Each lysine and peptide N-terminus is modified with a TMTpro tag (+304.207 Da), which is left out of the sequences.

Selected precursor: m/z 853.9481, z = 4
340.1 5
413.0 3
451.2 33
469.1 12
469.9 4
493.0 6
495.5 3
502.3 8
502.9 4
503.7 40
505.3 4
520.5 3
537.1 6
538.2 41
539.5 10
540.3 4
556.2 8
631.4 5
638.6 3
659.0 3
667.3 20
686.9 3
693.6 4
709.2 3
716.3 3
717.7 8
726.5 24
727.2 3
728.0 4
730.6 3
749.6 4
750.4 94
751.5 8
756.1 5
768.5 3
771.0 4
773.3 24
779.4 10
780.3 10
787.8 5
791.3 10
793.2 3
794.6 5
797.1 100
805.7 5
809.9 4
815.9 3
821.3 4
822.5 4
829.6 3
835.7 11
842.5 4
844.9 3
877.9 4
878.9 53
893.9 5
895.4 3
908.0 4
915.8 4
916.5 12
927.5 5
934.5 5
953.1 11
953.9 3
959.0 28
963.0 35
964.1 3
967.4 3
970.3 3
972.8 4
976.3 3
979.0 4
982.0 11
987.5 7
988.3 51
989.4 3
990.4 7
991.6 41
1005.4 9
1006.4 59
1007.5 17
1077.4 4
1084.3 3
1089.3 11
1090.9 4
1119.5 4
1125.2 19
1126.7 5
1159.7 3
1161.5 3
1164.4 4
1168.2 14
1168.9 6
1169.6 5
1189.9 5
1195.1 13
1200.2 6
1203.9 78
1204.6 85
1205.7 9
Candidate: SEEETSPLVTHQNPAGPVASAPELESK
Confidence: secure
Elemental formula: C135[13C]14H240N34[15N]4O52; Monoisotopic mass: 3411.7655 Da; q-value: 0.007; Taxon: Homo sapiens; Order taken from the database: S1-E4, T5-S6, P7-A15, P17-V18, P22-E23
Peaks accounted for:
y1 451.2
y2 538.2
y3 667.3
y4 780.3
y6 1006.4
y6 2+ 503.7
y7 2+ 539.5
b4 779.4
b6 967.4
b15 2+ 963.0
b16 2+ 991.6
b18 2+ 1089.3
b19 2+ 1125.2
b21 2+ 1204.6
b21-H2O 2+ 1195.1
b13 2+ or y23 3+ 878.9
y6 13C 1007.5

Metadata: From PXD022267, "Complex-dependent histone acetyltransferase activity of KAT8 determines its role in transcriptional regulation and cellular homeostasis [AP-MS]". Sample from Homo sapiens. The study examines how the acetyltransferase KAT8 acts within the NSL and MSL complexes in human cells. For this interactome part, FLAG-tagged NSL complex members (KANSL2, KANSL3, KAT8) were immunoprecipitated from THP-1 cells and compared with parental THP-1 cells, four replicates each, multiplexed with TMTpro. Peptides were generated by digestion with trypsin. The peptide ions were fragmented by CID; the mass spectrometer was Orbitrap Fusion Lumos. The fragment scans are low resolution (about ±0.5 m/z).